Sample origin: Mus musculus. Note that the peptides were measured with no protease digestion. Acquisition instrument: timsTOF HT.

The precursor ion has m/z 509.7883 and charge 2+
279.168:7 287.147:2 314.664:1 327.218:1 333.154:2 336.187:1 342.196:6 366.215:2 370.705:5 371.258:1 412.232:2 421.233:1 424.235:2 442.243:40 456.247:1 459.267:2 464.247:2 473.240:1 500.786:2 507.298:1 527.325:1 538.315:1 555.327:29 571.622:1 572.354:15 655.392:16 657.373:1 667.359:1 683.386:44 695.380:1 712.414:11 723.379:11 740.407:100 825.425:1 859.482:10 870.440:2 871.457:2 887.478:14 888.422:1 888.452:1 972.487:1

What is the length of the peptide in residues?
Number of residues: 9.

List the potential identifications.
RGLDLQGFL
Confidence: 99%
Other contenders: -

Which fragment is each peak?
y2	279.168
b3	327.218
int. QGF	333.154
y3	336.187
b6^2	342.196
b7^2	370.705
b4-H2O	424.235
b4	442.243
y4	464.247
prec-H2O^2	500.786
b5	555.327
a6	655.392
b6	683.386
a7	712.414
b7-NH3	723.379
b7	740.407
a8	859.482
b8-NH3	870.440
b8	887.478

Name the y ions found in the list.
y2, y3 and y4.